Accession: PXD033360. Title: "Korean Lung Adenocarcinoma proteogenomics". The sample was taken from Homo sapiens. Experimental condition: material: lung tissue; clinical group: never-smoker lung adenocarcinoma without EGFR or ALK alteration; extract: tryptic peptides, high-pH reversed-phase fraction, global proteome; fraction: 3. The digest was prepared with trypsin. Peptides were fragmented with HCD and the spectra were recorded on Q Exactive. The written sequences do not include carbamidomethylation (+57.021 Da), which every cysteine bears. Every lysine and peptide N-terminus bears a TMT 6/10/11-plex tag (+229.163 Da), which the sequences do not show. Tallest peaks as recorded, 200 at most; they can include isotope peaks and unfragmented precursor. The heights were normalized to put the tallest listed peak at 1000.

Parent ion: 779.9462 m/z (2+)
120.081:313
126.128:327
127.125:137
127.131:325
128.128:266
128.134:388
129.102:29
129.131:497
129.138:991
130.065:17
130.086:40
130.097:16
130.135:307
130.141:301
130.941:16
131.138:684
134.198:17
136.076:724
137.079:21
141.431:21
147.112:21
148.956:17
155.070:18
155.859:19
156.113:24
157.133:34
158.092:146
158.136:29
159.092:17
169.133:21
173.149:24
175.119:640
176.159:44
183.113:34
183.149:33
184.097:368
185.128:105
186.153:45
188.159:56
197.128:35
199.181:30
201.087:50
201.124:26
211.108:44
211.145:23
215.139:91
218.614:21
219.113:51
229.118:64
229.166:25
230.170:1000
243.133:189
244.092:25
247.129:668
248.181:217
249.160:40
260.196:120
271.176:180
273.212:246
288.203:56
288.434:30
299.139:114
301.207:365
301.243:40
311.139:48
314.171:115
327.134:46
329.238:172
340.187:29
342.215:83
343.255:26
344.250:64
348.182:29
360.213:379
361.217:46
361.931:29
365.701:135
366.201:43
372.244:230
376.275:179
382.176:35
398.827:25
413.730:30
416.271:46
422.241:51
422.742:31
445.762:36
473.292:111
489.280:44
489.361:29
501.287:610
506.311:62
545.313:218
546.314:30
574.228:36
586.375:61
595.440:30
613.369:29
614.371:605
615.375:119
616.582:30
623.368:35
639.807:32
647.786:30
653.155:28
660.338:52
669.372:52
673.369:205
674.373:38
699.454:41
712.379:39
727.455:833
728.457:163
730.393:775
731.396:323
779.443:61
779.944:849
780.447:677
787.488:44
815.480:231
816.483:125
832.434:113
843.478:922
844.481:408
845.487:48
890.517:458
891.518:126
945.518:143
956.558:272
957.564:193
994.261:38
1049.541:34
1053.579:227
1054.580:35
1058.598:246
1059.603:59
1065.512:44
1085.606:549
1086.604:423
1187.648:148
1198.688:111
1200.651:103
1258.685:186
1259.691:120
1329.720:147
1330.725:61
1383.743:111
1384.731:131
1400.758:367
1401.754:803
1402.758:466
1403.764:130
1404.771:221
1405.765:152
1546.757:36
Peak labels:
* 120.081 = F immonium
* 126.128 = reporter
* 127.125 = reporter
* 127.131 = reporter
* 128.128 = reporter
* 128.134 = reporter
* 129.131 = reporter
* 129.138 = reporter
* 130.135 = reporter
* 130.141 = reporter
* 131.138 = reporter
* 136.076 = Y immonium
* 137.079 = Y immonium iso1
* 158.092 = y1-NH3
* 175.119 = y1
* 230.170 = tag ion
* 271.176 = y2-NH3
* 273.212 = a1
* 288.203 = y2
* 301.207 = b1
* 314.171 = internal AEI
* 342.215 = y3-NH3
* 344.250 = a2
* 372.244 = b2
* 382.176 = internal YFA
* 473.292 = a3
* 489.280 = y4-NH3
* 501.287 = b3
* 506.311 = y4
* 586.375 = a4
* 614.371 = b4
* 615.375 = b4 iso1
* 669.372 = y5
* 727.455 = b5
* 728.457 = b5 iso1
* 779.944 = parent++
* 780.447 = parent++ iso1
* 832.434 = y6
* 890.517 = b6
* 891.518 = b6 iso1
* 945.518 = y7
* 1053.579 = b7
* 1054.580 = b7 iso1
* 1058.598 = y8
* 1059.603 = y8 iso1
* 1187.648 = y9
* 1200.651 = b8
* 1258.685 = y10
* 1259.691 = y10 iso1
Proposed peptide: AAEILYYFALR
P(correct): 99%
Modifications: only the fixed ones | Chemical formula: C73[13C]4H116N15[15N]O18 | Protein: Alpha-mannosidase 2 (MAN2A1, Q16706) | Position in protein: 527-537 | Species: Homo sapiens | Measured neutral mass: 1557.878 Da